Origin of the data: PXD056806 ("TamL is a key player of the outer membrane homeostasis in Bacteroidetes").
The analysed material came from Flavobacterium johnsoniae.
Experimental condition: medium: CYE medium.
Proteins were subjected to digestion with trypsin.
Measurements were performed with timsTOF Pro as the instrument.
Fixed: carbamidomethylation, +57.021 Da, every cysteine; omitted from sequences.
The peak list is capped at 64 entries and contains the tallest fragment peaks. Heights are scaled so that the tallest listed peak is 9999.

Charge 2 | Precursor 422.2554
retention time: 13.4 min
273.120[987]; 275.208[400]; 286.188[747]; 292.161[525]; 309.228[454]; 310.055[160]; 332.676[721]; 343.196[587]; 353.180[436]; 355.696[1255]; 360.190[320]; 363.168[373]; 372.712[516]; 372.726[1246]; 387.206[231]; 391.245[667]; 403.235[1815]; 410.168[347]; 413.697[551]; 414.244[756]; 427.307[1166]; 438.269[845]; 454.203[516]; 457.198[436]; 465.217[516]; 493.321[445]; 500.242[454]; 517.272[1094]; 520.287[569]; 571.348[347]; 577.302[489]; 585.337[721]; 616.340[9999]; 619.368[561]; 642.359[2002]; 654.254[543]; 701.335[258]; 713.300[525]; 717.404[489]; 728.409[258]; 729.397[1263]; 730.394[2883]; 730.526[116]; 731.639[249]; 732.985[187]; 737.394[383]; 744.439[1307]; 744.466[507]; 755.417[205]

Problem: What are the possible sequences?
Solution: VKVNIDR
ID confidence: very high, 98%

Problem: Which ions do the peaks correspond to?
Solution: 403.235 y3 | 517.272 y4 | 616.340 y5 | 744.439 y6 | 372.726 y6++ | 273.120 y2-NH3 | 500.242 y4-NH3 | 309.228 b3-H2O

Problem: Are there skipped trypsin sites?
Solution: Yes, 1: after K2.

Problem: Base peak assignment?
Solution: m/z 616.340 represents y5, namely the last 5 residues (VNIDR), charge 1+.

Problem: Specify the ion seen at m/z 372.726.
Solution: m/z 372.726 is labelled y6++, which refers to the last 6 residues (KVNIDR), charge 2+.

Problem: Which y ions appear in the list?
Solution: y3, y4, y5 and y6.